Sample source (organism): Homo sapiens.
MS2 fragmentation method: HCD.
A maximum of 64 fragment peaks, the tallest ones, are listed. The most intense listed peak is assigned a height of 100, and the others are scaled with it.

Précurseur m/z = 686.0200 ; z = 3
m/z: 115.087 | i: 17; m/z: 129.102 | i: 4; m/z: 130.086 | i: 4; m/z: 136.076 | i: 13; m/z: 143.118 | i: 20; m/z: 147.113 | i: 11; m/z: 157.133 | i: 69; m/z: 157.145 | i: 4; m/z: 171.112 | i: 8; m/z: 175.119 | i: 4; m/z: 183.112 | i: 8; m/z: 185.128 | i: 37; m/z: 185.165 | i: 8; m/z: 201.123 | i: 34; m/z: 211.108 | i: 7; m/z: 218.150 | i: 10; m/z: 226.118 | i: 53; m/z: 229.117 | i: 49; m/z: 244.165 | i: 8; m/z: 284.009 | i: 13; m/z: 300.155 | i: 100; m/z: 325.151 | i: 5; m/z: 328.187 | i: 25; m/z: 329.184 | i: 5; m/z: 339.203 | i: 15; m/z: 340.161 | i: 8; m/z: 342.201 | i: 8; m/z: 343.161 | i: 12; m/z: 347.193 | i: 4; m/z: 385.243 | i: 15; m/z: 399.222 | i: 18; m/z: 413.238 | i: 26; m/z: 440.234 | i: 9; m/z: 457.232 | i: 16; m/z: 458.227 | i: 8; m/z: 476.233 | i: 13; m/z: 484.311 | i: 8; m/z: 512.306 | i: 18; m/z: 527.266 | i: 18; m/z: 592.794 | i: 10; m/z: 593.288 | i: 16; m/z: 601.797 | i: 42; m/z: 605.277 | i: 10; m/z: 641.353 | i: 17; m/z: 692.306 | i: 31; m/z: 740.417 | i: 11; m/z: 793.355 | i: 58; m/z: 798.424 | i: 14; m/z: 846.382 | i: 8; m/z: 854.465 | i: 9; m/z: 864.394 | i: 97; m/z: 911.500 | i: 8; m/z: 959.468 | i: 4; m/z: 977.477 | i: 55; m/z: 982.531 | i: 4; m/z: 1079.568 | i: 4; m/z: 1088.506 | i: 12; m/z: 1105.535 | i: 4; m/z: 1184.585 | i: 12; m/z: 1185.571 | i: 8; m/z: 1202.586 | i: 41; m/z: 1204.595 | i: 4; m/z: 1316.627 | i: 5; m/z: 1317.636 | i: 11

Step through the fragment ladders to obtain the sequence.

The uncharged mass of the precursor at m/z 686.0200 (3+) is 2055.038 Da.

y ladder as read from the C-terminus, with water plus a proton (19.018) as the base:
y1 147.113: +128.095 = K
y2 218.150: +71.037 = A
y3 347.193: +129.043 = E
y4 476.233: +129.040 = E
y5 605.277: +129.044 = E
y6 692.306: +87.029 = S
y7 793.355: +101.049 = T
y8 864.394: +71.039 = A
y9 977.477: +113.083 = L/I
y10 1105.535: +128.058 = Q
y11 1202.586: +97.051 = P
y12 1316.627: +114.041 = N
How far from the last y ion to MH+? 739.42 = an unread stretch

b ladder, starting at 1.007 for a proton, read from the N-terminus:
b2 185.128: +184.121 = a gap that fits A + L/I (order open)
b3 300.155: +115.027 = D
b4 413.238: +113.083 = L/I
b5 512.306: +99.068 = V
b6 641.353: +129.047 = E
b7 740.417: +99.064 = V
b8 854.465: +114.048 = N
b10 1079.568: +225.103 = a gap that fits P + Q (order open)

Reading, N- to C-terminus: [gap 184.121]DLVEVNPQLATSEEEAK (unresolved stretches are given as masses). Each L may be isoleucine.

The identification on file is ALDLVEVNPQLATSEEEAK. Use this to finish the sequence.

AL weighs 184.121, for the gap of 184.121.
Whole peptide: calculated 2055.037 Da, measured 2055.038.

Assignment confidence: confident, 99%
Peak identities:
129.102 y1-H2O
130.086 y1-NH3
147.113 y1
157.133 a2
185.128 b2
201.123 y2-NH3
218.150 y2
226.118 internal PQ
229.117 internal LD
300.155 b3
325.151 internal EVN-H2O
328.187 internal DLV
329.184 y3-H2O
339.203 internal PQL
340.161 internal NPQ
342.201 internal LDL
343.161 internal EVN
347.193 y3
385.243 a4
413.238 b4
457.232 internal DLVE
458.227 y4-H2O
476.233 y4
484.311 a5
512.306 b5
592.794 y11-H2O²⁺
593.288 y11-NH3²⁺
601.797 y11²⁺
605.277 y5
641.353 b6
692.306 y6
740.417 b7
793.355 y7
846.382 y8-H2O
854.465 b8
864.394 y8
959.468 y9-H2O
977.477 y9
1079.568 b10
1088.506 y10-NH3
1105.535 y10
1184.585 y11-H2O
1185.571 y11-NH3
1202.586 y11
1316.627 y12